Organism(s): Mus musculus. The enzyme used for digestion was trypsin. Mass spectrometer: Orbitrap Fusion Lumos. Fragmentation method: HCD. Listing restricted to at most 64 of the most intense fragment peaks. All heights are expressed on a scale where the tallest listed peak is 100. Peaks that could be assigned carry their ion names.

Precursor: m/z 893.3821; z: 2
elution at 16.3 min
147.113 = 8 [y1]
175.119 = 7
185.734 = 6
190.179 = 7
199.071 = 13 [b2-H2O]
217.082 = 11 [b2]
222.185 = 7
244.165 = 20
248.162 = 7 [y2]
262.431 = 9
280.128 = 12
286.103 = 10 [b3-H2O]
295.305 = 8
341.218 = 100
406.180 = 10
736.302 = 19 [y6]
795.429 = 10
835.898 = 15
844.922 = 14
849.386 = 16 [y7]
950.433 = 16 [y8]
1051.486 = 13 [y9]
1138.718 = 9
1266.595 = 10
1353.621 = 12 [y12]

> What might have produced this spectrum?
ESSESTNTTIEDEDTK, 0.99

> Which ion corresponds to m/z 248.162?
The signal at m/z 248.162 corresponds to y2, namely the last 2 residues (TK), charge 1+.

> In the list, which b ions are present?
b2.